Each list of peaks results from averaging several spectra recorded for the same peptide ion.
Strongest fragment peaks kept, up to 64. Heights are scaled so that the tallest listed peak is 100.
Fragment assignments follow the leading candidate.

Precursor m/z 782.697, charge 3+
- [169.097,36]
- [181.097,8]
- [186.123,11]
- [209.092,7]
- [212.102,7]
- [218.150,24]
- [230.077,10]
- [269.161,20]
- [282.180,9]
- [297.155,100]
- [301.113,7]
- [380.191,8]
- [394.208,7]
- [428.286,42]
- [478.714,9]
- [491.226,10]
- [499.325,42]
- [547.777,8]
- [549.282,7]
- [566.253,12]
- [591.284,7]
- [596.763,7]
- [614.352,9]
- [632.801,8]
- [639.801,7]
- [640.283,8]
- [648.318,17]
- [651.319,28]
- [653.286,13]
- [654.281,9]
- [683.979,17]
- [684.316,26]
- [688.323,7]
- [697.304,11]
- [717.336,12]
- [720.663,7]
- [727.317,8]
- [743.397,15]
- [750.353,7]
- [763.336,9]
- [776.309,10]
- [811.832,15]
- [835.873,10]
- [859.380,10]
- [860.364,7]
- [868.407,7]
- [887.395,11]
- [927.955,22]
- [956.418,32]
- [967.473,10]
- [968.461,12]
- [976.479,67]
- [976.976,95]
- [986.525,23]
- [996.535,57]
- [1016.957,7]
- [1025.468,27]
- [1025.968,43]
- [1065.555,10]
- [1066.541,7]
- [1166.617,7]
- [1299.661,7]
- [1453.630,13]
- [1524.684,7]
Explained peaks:
m/z 218.150: y2 +AK
m/z 428.286: y4 +PI
m/z 499.325: y5 +A
m/z 614.352: y6 +D
m/z 743.397: y7 +E
m/z 996.535: y10 +PGV
m/z 835.873: y16^2
m/z 1025.468: y20^2
m/z 683.979: y20^3
m/z 750.353: y22^3 +AQ
m/z 169.097: b2 +PA
m/z 297.155: b3 +Q
m/z 394.208: b4 +P
m/z 1065.555: y11-H3PO4
m/z 1299.661: y13-H3PO4
m/z 927.955: y19-H3PO4^2
m/z 976.479: y20-H3PO4^2
m/z 1016.957: y20-NH3^2
m/z 269.161: a3
m/z 212.102: PN internal
m/z 282.180: API internal
m/z 380.191: PPNA internal
m/z 566.253: PPNAGE internal
m/z 684.316: y20^3 isotope
m/z 976.976: y20-H3PO4^2 isotope
m/z 1025.968: y20^2 isotope
m/z 1066.541: y11-H3PO4 isotope
Proposed peptide: PAQPPNAGESPHS[+79.9663]PGVEDAPIAK - 75%; or PAQPPNAGES[+79.9663]PHSPGVEDAPIAK - 20%
Protein match: LIM domain and actin-binding protein 1 (Lima1, Q9ERG0) | Position in protein: 476-498 | Organism: Mus musculus

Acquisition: The sample is from Mus musculus. MS2 fragmentation method: HCD.